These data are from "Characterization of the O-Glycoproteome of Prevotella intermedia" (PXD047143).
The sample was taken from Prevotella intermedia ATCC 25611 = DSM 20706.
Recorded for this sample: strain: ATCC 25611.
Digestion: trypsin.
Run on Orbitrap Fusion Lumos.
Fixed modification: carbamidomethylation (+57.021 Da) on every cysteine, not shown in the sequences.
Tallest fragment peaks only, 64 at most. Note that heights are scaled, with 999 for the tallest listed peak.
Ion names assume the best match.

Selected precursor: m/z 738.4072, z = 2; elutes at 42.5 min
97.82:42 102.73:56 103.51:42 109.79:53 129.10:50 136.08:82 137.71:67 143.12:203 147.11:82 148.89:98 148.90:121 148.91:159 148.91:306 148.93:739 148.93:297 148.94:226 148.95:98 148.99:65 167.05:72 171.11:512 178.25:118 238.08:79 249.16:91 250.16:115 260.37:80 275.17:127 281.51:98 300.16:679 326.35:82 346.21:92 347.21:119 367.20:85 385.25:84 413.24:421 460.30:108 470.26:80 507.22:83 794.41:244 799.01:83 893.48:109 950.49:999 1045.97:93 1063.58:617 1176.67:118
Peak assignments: 147.11 = y1 +K; 794.41 = y6; 893.48 = y7 +V; 950.49 = y8 +G; 1063.58 = y9 +I; 1176.67 = y10 +I; 171.11 = b2 +GL; 300.16 = b3 +E; 413.24 = b4 +I; 129.10 = y1-H2O; 143.12 = a2; 385.25 = a4
Leading candidate: GLEIIGVSFDQK[+42.0106]K
P(correct): 85%
Molecular formula: C67H110N16O21
Theoretical neutral mass: 1474.8031 Da
Bonds covered: 7 of 12
Observed mass: 1474.800 Da